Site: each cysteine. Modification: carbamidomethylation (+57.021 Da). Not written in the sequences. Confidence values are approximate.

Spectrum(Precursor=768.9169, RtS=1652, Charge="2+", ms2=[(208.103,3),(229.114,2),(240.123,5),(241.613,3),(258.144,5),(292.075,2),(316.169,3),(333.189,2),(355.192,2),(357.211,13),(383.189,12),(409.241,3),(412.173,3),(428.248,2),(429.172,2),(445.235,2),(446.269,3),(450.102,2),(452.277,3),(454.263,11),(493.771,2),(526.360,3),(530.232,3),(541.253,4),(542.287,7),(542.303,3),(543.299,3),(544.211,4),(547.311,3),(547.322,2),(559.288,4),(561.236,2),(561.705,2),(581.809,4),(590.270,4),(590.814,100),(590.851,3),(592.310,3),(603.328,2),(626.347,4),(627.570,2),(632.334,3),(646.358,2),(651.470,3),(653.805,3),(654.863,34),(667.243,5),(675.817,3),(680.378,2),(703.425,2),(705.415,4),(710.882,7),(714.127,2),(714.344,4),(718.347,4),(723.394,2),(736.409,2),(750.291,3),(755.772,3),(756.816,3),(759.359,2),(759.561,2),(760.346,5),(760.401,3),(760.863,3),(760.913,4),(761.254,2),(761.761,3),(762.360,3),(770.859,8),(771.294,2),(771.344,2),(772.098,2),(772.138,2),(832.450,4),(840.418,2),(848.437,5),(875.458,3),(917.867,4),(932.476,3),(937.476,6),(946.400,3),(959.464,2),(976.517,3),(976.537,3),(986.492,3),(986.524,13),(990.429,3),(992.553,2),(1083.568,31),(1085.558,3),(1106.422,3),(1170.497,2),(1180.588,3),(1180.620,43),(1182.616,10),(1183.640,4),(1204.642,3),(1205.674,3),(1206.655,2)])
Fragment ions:
229.114	b2
258.144	int EK
316.169	y2-NH3
333.189	y2
355.192	int EKP
357.211	b3
445.235	y8++
446.269	y3
454.263	b4
493.771	y9++
542.303	y10++
547.322	y4
581.809	y11-H2O++
590.814	y11++
646.358	y12-NH3++
654.863	y12++
703.425	y6
710.882	y13-NH3++
760.401	parent-NH3++
832.450	y7
986.524	y9
1083.568	y10
1180.620	y11
1204.642	b12
Possible sequences:
#1 VEKPPPGEGVTLWK | 99%
Elemental formula: C72H113N17O20
Calculated monoisotopic mass: 1535.8348 Da
Mass error: -10.1 ppm
Matched intensity: 54%
Measured neutral mass: 1535.819 Da
Termini: one end was not made by the enzyme
Order taken from the database: V1-E2, G9-V10, W13-K14

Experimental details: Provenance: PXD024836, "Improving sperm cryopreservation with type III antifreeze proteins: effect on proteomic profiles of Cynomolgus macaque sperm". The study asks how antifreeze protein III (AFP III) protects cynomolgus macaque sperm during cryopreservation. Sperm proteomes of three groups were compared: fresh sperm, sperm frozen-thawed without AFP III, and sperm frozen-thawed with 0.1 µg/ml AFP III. Experimental condition: organism: Macaca fascicularis; material: sperm. The enzyme used for digestion was trypsin. The mass spectrometer used for acquisition was timsTOF Pro.